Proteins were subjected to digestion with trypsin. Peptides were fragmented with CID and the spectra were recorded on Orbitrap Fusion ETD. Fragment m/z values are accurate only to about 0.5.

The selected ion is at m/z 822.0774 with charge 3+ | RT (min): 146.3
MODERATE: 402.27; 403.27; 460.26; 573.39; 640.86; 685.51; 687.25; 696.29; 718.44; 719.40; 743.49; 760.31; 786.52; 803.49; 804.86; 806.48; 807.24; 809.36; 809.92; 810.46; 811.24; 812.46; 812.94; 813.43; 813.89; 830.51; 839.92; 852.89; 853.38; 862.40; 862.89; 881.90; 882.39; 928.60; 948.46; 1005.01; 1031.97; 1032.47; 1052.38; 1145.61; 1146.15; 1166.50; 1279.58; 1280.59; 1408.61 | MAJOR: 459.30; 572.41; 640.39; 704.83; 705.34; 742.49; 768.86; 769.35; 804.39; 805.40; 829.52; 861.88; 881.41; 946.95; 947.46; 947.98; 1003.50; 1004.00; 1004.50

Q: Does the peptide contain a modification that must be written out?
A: Yes (an iTRAQ 8-plex tag on the N-terminus).

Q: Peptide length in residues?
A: Number of residues: 19.

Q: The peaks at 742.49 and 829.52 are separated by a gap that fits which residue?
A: That is a gap of 87.03, so it matches serine (S) (residue mass 87.03).

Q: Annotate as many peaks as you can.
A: 402.27: y3 +NLR, 459.30: y4 +G, 572.41: y5 +I, 685.51: y6 +I, 742.49: y7 +G, 829.52: y8 +S, 928.60: y9 +V, 1052.38: b6, 1166.50: b7 +N, 1279.58: b8 +L, 1408.61: b9 +E, 704.83: b9²⁺, 768.86: b10²⁺ +Q, 861.88: b12²⁺ +VS, 946.95: b14²⁺ +GI, 1003.50: b15²⁺ +I, 1031.97: b16²⁺ +G, 1145.61: b18²⁺ +NL, 812.46: y8-NH3, 809.36: b11-H2O²⁺, 852.89: b12-H2O²⁺, 881.41: b13-H2O²⁺, 460.26: y4 13C, 573.39: y5 13C, 743.49: y7 13C, 830.51: y8 13C, 1280.59: b8 13C

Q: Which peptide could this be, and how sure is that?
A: [iTRAQ8plex]-ENEMDENLEQVSGIIGNLR (99%)

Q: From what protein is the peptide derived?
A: Synaptosomal-associated protein 25 (SNAP25, P60880), residues 143 to 161.

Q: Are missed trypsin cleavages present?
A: There are none.

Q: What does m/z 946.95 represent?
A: Assignment for m/z 946.95: b14²⁺, i.e. the first 14 residues (ENEMDENLEQVSGI), charge 2+.